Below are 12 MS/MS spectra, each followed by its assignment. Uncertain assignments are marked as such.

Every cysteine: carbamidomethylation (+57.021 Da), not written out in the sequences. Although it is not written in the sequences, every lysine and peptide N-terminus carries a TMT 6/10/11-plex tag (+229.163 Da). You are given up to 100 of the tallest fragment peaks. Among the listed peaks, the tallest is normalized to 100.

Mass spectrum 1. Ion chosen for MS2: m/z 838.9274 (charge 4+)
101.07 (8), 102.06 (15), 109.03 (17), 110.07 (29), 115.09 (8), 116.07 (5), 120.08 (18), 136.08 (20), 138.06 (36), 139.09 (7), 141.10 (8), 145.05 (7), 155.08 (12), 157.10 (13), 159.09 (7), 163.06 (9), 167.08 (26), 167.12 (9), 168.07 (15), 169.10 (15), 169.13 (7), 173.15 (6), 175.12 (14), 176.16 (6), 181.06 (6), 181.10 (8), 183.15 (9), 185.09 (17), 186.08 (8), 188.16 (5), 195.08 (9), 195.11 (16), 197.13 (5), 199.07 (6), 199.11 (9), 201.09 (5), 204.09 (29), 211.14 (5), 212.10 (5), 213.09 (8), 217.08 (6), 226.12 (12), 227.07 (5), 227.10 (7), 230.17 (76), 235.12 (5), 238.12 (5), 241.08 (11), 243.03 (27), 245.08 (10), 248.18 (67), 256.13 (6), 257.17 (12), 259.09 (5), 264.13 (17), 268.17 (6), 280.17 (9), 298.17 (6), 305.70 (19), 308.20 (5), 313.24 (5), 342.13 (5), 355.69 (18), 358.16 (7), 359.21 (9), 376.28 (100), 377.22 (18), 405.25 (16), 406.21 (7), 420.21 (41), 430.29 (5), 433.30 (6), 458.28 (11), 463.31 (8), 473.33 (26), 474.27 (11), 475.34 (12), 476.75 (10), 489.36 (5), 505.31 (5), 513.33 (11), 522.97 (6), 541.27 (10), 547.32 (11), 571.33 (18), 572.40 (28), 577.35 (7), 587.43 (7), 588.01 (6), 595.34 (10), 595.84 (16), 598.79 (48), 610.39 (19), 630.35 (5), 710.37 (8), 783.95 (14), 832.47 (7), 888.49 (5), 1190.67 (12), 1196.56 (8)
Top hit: unassigned

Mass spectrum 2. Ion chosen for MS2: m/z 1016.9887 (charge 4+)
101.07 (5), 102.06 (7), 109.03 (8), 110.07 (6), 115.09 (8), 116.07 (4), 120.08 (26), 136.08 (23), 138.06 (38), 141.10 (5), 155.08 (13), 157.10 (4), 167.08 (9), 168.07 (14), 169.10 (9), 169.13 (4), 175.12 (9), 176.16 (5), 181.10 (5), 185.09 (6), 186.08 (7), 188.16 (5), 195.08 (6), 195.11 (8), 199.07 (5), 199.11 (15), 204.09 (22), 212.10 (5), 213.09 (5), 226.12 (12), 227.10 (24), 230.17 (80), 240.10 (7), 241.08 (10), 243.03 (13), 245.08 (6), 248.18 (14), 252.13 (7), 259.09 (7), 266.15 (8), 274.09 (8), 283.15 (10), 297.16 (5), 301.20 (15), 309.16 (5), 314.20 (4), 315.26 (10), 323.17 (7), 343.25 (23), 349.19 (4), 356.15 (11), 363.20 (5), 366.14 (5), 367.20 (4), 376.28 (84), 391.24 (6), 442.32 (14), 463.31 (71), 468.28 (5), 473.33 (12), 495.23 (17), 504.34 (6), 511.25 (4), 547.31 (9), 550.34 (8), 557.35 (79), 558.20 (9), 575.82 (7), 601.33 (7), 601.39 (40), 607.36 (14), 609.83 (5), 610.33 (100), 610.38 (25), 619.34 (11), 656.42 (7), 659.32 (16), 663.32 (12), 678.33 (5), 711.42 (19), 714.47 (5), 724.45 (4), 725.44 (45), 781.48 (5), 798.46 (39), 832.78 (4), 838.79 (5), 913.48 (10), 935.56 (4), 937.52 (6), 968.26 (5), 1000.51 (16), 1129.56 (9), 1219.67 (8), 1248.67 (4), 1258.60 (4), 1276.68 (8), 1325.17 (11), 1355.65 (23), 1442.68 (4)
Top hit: LVDVS[Phospho]PDRGS[Phospho]PPSRVPQALNFSPEESDSTFSK with an M+1 precursor, probability 0.50; alternatively LVDVS[Phospho]PDRGS[Phospho]PPSRVPQALN[Deamidated]FSPEESDSTFSK, probability 0.30; alternatively LVDVS[Phospho]PDRGS[Phospho]PPSRVPQ[Deamidated]ALNFSPEESDSTFSK, probability 0.10
Deamidation and a 13C precursor both add about 1 Da.
Taxon: Homo sapiens
Marked peaks (first sequence): {"y1": 376.28, "y2": 463.31, "y3": 610.38, "y4": 711.42, "y5": 798.46, "y6": 913.48, "y7": 1000.51, "y8": 1129.56, "y9": 1258.60, "y10": 1355.65, "y10^2": 678.33, "y11": 1442.68, "y22^2": 1325.17, "b1": 343.25, "b2": 442.32, "b3": 557.35, "b4": 656.42, "b5-H3PO4": 725.44, "b7-H3PO4": 937.52, "b8-H3PO4^2": 547.31, "b9-H3PO4^2": 575.82, "b10-H3PO4^2": 659.32, "a1": 315.26, "internal PS-CO": 157.10, "internal PS-H2O": 167.08, "internal PS": 185.09, "internal PP": 195.11, "internal PE-CO": 199.11, "internal PD": 213.09, "internal PQ": 226.12, "internal PE": 227.10, "internal EE-H2O": 241.08, "internal EE": 259.09, "internal PQA": 297.16, "internal PEE": 356.15, "internal PEESD": 558.20, "imm. Q": 101.07, "imm. E": 102.06, "imm. F": 120.08, "intact tag": 230.17}

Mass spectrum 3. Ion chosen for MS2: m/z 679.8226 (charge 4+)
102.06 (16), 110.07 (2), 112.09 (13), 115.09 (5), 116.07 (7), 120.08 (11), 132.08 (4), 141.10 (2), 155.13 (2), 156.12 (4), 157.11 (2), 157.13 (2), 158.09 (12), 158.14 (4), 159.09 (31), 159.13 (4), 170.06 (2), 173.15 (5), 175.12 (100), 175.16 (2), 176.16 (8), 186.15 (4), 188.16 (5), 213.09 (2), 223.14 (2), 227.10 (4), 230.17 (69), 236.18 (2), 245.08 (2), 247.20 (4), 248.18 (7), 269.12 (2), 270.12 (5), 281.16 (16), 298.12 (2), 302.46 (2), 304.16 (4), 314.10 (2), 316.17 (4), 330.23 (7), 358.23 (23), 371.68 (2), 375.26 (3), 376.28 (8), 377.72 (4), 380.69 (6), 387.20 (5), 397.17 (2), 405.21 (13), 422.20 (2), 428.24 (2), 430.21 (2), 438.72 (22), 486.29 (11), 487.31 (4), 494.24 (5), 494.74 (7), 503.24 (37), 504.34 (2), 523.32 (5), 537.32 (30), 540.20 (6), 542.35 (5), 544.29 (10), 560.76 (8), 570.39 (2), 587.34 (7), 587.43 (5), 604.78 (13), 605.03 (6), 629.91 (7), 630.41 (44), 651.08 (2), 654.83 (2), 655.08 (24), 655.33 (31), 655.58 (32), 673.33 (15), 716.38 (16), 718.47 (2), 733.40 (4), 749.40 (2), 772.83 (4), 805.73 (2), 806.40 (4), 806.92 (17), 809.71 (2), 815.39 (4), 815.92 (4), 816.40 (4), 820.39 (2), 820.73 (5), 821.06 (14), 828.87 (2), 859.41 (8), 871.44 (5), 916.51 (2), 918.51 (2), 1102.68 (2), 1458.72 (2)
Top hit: QQTEKPES[Phospho]EDEWERTER with an M+1 precursor, probability 0.99
Elemental formula: C105[13C]8H178N29[15N]2O44P | Calculated monoisotopic mass: 2714.2591 Da | Taxon: Homo sapiens
Marked peaks: {"y1": 175.12, "y2": 304.16, "y3": 405.21, "y4^2": 281.16, "y6^2": 438.72, "y7^2": 503.24, "y8^2": 560.76, "b1": 358.23, "b2": 486.29, "b3": 587.34, "b4": 716.38, "b5^2": 537.32, "y1-H2O": 157.11, "y1-NH3": 158.09, "y3-H2O": 387.20, "y4-NH3": 544.29, "y5-NH3": 673.33, "y6-NH3": 859.41, "y6-NH3^2": 430.21, "y7-H2O^2": 494.24, "y12-H3PO4^2": 772.83, "b9-H3PO4^2": 749.40, "b10-H3PO4^2": 806.92, "b11-H3PO4^2": 871.44, "a1": 330.23, "precursor-H3PO4^4": 655.08, "internal PE": 227.10, "internal ED": 245.08, "internal EK": 487.31, "imm. E": 102.06, "imm. R-NH3": 112.09, "imm. W": 159.09, "intact tag": 230.17, "y7-H2O^2+i": 494.74, "precursor-H3PO4^4+i": 655.33, "precursor-H3PO4^4+2i": 655.58}

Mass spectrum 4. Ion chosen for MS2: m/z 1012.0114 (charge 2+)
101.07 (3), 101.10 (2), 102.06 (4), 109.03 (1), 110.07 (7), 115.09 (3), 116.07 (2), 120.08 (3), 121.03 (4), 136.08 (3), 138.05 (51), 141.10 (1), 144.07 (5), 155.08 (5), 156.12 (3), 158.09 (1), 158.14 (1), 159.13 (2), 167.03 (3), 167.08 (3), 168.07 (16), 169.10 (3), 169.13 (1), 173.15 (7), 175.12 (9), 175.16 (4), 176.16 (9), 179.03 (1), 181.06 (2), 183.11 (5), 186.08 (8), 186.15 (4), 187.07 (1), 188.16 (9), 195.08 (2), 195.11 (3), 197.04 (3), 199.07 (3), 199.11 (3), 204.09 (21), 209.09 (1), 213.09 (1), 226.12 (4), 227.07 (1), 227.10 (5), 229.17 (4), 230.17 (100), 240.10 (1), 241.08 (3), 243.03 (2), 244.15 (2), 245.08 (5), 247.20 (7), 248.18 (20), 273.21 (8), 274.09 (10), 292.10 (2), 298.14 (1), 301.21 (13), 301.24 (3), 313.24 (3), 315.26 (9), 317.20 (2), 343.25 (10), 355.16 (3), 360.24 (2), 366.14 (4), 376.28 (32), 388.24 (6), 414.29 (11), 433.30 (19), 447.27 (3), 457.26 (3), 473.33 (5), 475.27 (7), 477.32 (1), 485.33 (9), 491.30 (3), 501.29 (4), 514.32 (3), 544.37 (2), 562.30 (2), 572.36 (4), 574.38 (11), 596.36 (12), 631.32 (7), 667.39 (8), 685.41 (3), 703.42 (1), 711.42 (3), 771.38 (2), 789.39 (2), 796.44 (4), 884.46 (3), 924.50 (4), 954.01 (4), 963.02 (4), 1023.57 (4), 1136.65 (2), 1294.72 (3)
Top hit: ASSSS[Phospho]GTIVQEAYGK, probability 0.85; alternatively ASSS[Phospho]SGTIVQEAYGK, probability 0.05
The doubt is over which residue is modified.
Elemental formula: C78[13C]8H142N19[15N]2O32P | Calculated monoisotopic mass: 2022.0076 Da | Taxon: Homo sapiens
Marked peaks (first sequence): {"y1": 376.28, "y2": 433.30, "y3": 596.36, "y4": 667.39, "y5": 796.44, "y6": 924.50, "y7": 1023.57, "y8": 1136.65, "y10": 1294.72, "b1": 301.21, "b2": 388.24, "b3": 475.27, "b4": 562.30, "b3-H2O": 457.26, "b5-H3PO4": 631.32, "b7-H3PO4": 789.39, "a1": 273.21, "a2": 360.24, "a3": 447.27, "precursor-H3PO4^2": 963.02, "imm. Q": 101.07, "imm. E": 102.06, "imm. Y": 136.08, "intact tag": 230.17}

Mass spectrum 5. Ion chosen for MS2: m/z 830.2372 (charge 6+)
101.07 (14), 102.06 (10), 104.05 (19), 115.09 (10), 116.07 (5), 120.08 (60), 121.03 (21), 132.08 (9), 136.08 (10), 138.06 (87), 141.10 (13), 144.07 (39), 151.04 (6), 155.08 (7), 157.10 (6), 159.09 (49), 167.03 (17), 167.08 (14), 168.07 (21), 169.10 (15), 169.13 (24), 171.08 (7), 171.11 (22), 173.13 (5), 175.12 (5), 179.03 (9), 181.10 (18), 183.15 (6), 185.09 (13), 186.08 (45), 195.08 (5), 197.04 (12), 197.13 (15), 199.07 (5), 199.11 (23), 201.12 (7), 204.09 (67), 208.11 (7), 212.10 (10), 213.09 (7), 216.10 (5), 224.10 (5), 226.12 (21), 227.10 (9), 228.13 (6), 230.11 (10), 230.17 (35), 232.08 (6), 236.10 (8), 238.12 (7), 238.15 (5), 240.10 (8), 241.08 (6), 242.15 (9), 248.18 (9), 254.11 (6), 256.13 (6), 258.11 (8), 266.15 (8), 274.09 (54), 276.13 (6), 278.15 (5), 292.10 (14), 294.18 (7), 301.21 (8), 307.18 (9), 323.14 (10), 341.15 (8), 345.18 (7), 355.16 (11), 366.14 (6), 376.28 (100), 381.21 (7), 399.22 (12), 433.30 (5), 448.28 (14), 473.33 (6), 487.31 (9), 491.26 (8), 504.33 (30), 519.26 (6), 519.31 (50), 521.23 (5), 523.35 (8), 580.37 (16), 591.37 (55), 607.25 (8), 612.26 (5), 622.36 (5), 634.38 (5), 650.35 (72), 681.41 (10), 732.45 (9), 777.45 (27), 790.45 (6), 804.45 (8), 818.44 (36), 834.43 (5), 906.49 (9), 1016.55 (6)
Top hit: unidentified

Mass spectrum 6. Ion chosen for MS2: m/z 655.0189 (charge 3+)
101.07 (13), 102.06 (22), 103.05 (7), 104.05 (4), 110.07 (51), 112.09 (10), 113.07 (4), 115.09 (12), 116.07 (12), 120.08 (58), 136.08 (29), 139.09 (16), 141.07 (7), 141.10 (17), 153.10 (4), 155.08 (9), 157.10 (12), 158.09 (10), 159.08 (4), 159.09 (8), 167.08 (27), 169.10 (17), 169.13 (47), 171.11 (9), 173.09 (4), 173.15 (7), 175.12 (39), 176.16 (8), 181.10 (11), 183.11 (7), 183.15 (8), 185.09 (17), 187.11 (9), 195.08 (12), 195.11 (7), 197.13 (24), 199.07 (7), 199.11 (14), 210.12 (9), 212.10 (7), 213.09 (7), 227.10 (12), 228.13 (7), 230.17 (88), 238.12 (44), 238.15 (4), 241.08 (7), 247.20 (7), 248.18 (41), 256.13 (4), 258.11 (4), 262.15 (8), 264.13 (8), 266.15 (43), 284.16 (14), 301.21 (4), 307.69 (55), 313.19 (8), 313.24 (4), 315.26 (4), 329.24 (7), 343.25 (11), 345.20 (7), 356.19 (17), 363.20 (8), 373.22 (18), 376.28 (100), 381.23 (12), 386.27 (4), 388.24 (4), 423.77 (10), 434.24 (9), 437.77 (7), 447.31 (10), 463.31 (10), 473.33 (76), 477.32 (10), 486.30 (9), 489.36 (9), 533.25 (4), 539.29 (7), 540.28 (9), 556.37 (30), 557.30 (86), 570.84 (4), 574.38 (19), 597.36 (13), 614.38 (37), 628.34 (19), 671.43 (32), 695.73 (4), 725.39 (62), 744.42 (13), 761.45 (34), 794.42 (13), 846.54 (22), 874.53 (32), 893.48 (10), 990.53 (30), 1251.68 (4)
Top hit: RIDFIPVS[Phospho]PAPSPTR with an M+1 precursor, probability 0.99
Elemental formula: C83[13C]4H142N22[15N]O26P | Calculated monoisotopic mass: 1961.0339 Da | Taxon: Homo sapiens
Marked peaks: {"y1": 175.12, "y3": 373.22, "y5": 557.30, "y6": 628.34, "y7": 725.39, "y7^2": 363.20, "b1": 386.27, "b3": 614.38, "b3^2": 307.69, "b4": 761.45, "b4^2": 381.23, "b5": 874.53, "b5^2": 437.77, "b6^2": 486.30, "y1-NH3": 158.09, "y3-NH3": 356.19, "y5-H2O": 539.29, "y5-NH3": 540.28, "y8-H3PO4": 794.42, "y9-H3PO4": 893.48, "y10-H3PO4": 990.53, "b3-NH3": 597.36, "b4-NH3": 744.42, "a5": 846.54, "internal APS-H2O": 238.12, "internal APS": 256.13, "internal PAP": 266.15, "imm. R-NH3": 112.09, "imm. F": 120.08, "intact tag": 230.17}

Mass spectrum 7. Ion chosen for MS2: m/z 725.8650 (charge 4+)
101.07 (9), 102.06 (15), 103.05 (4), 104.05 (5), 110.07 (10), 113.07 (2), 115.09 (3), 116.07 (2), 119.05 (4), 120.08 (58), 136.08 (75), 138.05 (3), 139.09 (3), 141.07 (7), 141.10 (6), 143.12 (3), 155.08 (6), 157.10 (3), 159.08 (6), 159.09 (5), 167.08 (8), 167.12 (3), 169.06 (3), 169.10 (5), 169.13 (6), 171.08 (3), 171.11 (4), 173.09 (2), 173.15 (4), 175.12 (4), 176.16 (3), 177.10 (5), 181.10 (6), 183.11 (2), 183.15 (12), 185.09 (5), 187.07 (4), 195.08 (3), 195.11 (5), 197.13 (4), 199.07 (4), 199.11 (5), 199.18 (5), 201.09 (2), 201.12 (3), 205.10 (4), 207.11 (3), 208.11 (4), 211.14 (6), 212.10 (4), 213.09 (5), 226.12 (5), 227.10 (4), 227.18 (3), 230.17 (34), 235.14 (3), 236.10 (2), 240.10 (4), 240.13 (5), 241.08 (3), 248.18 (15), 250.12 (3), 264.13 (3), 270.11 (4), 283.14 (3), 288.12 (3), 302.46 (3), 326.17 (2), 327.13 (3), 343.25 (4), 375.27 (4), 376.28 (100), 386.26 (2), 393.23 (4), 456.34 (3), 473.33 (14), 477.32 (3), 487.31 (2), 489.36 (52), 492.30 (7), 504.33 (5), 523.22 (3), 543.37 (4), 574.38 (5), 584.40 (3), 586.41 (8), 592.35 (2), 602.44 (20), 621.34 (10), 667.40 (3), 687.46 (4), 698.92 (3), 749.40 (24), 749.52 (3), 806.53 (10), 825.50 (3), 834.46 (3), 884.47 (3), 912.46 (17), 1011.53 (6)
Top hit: YVEQYVGTEGASSS[Phospho]PTEGFLLK, probability 0.60; alternatively YVEQYVGTEGASS[Phospho]SPTEGFLLK, probability 0.10; alternatively YVEQYVGTEGAS[Phospho]SSPTEGFLLK, probability 0.10; alternatively YVEQYVGT[Phospho]EGASSSPTEGFLLK, probability 0.05
The doubt is over which residue is modified.
Taxon: Homo sapiens
Marked peaks (first sequence): {"y1": 376.28, "y2": 489.36, "y3": 602.44, "y4": 749.52, "y5": 806.53, "b1": 393.23, "b2": 492.30, "b3": 621.34, "b4": 749.40, "b5": 912.46, "b6": 1011.53, "a5": 884.47, "internal GT-H2O": 141.07, "internal VG": 157.10, "internal GT": 159.08, "internal EG-H2O": 169.06, "internal PT-CO": 171.11, "internal GF-CO": 177.10, "internal PT-H2O": 181.10, "internal EG": 187.07, "internal PT": 199.11, "internal LL-CO": 199.18, "internal GF": 205.10, "internal LL": 227.18, "internal GTE-H2O": 270.11, "internal GTE": 288.12, "imm. Q": 101.07, "imm. E": 102.06, "imm. F": 120.08, "imm. Y": 136.08, "intact tag": 230.17}

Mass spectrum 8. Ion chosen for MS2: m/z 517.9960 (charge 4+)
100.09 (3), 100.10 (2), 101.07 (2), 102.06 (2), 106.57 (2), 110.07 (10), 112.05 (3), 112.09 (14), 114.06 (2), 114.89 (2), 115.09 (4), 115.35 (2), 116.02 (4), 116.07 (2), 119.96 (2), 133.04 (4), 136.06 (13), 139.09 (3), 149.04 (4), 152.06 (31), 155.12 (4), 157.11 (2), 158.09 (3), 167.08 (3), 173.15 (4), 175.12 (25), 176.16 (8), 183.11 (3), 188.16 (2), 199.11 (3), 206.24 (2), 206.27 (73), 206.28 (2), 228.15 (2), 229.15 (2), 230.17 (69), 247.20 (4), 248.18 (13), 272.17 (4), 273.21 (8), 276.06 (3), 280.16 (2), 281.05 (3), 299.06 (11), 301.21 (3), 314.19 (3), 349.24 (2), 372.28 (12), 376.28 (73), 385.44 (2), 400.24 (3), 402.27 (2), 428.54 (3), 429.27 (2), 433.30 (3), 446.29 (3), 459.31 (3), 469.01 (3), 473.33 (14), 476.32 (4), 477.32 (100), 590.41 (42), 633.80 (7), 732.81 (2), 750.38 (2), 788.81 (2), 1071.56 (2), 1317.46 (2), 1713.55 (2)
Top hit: AQS[Phospho]RS[Phospho]RECDITK, probability 0.99
Elemental formula: C72[13C]8H141N23[15N]2O32P2S | Calculated monoisotopic mass: 2067.9580 Da | Taxon: Homo sapiens
Marked peaks: {"y1": 376.28, "y2": 477.32, "y3": 590.41, "b1": 301.21, "b2": 429.27, "y2-H2O": 459.31, "a1": 273.21, "imm. Q": 101.07, "imm. E": 102.06, "imm. R-NH3": 112.09, "imm. C(cam)": 133.04, "intact tag": 230.17}

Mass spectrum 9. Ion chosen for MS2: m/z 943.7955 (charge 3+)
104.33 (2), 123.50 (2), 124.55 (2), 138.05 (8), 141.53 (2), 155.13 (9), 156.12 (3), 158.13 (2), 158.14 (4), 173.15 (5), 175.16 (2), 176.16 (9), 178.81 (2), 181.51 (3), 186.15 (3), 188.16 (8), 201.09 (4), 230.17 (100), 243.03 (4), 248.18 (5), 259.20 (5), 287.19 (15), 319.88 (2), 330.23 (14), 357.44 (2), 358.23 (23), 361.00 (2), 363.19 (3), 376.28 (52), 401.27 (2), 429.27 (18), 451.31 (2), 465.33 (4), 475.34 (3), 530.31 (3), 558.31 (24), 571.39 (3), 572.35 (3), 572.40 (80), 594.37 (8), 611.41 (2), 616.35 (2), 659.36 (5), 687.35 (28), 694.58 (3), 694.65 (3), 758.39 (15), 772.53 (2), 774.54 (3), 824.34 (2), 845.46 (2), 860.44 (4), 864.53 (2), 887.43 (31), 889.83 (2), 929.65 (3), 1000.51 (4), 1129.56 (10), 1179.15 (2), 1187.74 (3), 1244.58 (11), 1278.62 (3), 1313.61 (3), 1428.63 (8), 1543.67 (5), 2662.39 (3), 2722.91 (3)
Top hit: GAAEEAELEDS[Phospho]DDEEKPVK with an M+1 precursor, probability 0.99
Elemental formula: C108[13C]12H194N24[15N]3O48P | Calculated monoisotopic mass: 2827.3621 Da | Taxon: Homo sapiens
Marked peaks: {"y1": 376.28, "y2": 475.34, "y3": 572.40, "y4": 929.65, "y4^2": 465.33, "y6": 1187.74, "y6^2": 594.37, "b1": 287.19, "b2": 358.23, "b3": 429.27, "b4": 558.31, "b5": 687.35, "b6": 758.39, "b7": 887.43, "b8": 1000.51, "b9": 1129.56, "b10": 1244.58, "b11-H3PO4": 1313.61, "b12-H3PO4": 1428.63, "b13-H3PO4": 1543.67, "a1": 259.20, "a2": 330.23, "a3": 401.27, "a4": 530.31, "a5": 659.36, "internal AE": 201.09, "internal EEK": 616.35, "intact tag": 230.17}

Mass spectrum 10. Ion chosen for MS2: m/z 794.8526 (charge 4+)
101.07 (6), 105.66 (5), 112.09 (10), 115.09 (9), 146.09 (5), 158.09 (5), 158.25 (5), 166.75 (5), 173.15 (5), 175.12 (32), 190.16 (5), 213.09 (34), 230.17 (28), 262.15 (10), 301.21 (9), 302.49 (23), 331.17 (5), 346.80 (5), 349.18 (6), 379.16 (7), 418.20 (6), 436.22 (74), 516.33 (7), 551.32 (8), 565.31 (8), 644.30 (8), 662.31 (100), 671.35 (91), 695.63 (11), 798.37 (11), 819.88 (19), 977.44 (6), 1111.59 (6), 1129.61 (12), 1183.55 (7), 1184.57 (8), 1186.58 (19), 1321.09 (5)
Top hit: no peptide assigned

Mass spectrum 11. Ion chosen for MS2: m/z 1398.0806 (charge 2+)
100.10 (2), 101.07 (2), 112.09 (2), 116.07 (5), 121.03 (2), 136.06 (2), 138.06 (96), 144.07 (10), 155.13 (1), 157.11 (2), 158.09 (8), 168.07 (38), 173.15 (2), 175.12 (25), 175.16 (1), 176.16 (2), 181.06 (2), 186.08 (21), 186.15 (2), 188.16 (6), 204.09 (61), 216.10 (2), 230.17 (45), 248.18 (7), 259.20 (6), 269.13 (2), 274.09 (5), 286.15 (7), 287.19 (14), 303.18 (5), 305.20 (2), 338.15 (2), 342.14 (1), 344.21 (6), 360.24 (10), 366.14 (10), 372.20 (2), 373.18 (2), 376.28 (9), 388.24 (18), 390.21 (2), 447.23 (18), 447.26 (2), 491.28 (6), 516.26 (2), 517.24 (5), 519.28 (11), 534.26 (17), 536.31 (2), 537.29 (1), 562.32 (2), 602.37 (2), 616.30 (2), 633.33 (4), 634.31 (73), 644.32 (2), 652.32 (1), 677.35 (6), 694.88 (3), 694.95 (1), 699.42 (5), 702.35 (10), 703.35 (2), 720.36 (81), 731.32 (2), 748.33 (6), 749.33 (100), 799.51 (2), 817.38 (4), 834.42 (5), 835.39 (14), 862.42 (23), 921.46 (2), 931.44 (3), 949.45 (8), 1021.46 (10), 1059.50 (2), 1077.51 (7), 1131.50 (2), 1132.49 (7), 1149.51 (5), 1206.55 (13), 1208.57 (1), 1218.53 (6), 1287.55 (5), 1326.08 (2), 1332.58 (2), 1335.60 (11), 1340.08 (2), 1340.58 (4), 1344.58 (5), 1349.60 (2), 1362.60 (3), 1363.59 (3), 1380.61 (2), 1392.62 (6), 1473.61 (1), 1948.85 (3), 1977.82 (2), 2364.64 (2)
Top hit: GTMDDISQEEGSS[Phospho]QGEDSVSGSQR, probability 0.95
Elemental formula: C102[13C]4H173N31[15N]O52PS | Calculated monoisotopic mass: 2794.1439 Da | Taxon: Homo sapiens
Marked peaks: {"y1": 175.12, "y2": 303.18, "y3": 390.21, "y4": 447.23, "y5": 534.26, "y6": 633.33, "y7": 720.36, "y8": 835.39, "y10": 1021.46, "y11": 1149.51, "b1": 287.19, "b2": 388.24, "b3": 519.28, "b4": 634.31, "b5": 749.33, "b6": 862.42, "b7": 949.45, "b8": 1077.51, "b9": 1206.55, "b10": 1335.60, "b11": 1392.62, "y1-H2O": 157.11, "y1-NH3": 158.09, "y2-NH3": 286.15, "y3-H2O": 372.20, "y3-NH3": 373.18, "y5-H2O": 516.26, "y5-NH3": 517.24, "y7-H2O": 702.35, "y8-H2O": 817.38, "y11-H2O": 1131.50, "y11-NH3": 1132.49, "y12-H3PO4": 1218.53, "y14-H3PO4": 1362.60, "y19-H3PO4": 1948.85, "b4-H2O": 616.30, "b5-H2O": 731.32, "b7-H2O": 931.44, "b8-H2O": 1059.50, "b17-H3PO4": 1977.82, "a1": 259.20, "a2": 360.24, "a3": 491.28, "a6": 834.42, "a7": 921.46, "internal SQ": 216.10, "imm. Q": 101.07, "imm. R-NH3": 112.09, "intact tag": 230.17, "y7-H2O+i": 703.35, "y14-H3PO4+i": 1363.59}

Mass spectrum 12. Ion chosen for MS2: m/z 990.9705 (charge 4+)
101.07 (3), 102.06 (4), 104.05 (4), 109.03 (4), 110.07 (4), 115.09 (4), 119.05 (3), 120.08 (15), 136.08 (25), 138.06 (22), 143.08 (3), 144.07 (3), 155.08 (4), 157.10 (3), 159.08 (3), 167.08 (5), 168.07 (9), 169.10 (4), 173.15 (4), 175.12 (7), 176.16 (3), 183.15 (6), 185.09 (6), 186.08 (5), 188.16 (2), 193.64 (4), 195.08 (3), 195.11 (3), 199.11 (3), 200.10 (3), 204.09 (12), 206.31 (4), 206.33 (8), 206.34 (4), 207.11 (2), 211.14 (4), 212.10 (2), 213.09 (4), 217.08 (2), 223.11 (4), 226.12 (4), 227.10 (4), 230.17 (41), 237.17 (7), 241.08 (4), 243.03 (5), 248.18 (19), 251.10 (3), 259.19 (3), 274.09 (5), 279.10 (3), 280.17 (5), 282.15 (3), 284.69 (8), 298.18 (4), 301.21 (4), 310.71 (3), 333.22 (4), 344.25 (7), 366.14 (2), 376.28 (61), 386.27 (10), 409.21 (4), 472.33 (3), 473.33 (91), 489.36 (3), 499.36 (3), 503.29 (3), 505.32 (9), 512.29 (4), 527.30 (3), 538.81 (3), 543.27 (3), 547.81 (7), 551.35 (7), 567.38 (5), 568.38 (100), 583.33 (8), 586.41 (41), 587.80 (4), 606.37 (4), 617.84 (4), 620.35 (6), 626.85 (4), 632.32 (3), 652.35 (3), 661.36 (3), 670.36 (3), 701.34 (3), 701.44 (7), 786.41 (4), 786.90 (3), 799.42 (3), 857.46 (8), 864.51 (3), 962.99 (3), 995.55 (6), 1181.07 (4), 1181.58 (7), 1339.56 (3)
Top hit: RLS[Phospho]PPSSSAASSYSFSDLNSTRGDADMYDLPK, probability 0.98
Elemental formula: C161[13C]8H265N42[15N]2O61PS | Calculated monoisotopic mass: 3959.8654 Da | Taxon: Homo sapiens
Marked peaks: {"y1": 376.28, "y2": 473.33, "y2^2": 237.17, "y3": 586.41, "y4": 701.44, "y5": 864.51, "y6": 995.55, "y15^2": 962.99, "y19^2": 1181.07, "b1": 386.27, "b1^2": 193.64, "b2": 499.36, "b10^2": 632.32, "b3-H3PO4": 568.38, "b3-H3PO4^2": 284.69, "b4-H3PO4^2": 333.22, "b8-H3PO4^2": 512.29, "b9-H3PO4^2": 547.81, "b9-H2O^2": 587.80, "b10-H3PO4^2": 583.33, "b11-H3PO4^2": 626.85, "b12-H3PO4^2": 670.36, "internal AA-CO": 115.09, "internal AA": 143.08, "internal PS-CO": 157.10, "internal SA": 159.08, "internal PS-H2O": 167.08, "internal LP-CO": 183.15, "internal PS": 185.09, "internal PP": 195.11, "internal LP": 211.14, "internal SY-CO": 223.11, "internal SY": 251.10, "internal YD": 279.10, "internal PPS": 282.15, "imm. M": 104.05, "imm. F": 120.08, "imm. Y": 136.08, "intact tag": 230.17, "y19^2+i": 1181.58}

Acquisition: The sample under study is from Homo sapiens. Cells digested with trypsin, TMT-labelled, phosphopeptide-enriched and fractionated; LC-MS/MS on a Q Exactive. Mass spectrometer: Q Exactive.